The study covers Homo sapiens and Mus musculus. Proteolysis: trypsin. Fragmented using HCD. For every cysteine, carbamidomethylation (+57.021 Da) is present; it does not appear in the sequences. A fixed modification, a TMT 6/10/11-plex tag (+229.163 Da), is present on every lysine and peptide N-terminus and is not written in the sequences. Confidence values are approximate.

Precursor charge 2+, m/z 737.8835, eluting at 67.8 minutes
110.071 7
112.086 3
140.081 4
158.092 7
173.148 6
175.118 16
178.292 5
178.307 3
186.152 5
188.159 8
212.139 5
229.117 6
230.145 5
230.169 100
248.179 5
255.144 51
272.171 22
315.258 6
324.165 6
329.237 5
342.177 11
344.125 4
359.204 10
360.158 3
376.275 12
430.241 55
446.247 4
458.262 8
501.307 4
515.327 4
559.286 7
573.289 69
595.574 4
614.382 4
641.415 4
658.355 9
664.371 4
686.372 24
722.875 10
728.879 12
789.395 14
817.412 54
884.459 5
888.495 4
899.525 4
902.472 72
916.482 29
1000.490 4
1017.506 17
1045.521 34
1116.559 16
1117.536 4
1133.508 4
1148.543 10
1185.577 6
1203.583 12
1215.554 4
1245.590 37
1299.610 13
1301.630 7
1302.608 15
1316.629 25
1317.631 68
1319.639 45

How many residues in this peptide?
11 amino acid residues.

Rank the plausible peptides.
PMDLMVEASPR
Reliability: confident

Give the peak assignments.
imm(R-NH3) at 112.086 | y1-NH3+ at 158.092 | y1+ at 175.118 | int. DL at 229.117 | cleaved tag at 230.169 | y2-NH3+ at 255.144 | y2+ at 272.171 | y3-NH3+ at 342.177 | y3+ at 359.204 | int. MDL at 360.158 | y4+ at 430.241 | b2+ at 458.262 | y5+ at 559.286 | b3+ at 573.289 | y6+ at 658.355 | b4+ at 686.372 | prec-H2O++ at 728.879 | y7+ at 789.395 | b5+ at 817.412 | y8-H2O+ at 884.459 | y8+ at 902.472 | b6+ at 916.482 | y9+ at 1017.506 | b7+ at 1045.521 | b8+ at 1116.559 | y10+ at 1148.543 | b9-H2O+ at 1185.577 | b9+ at 1203.583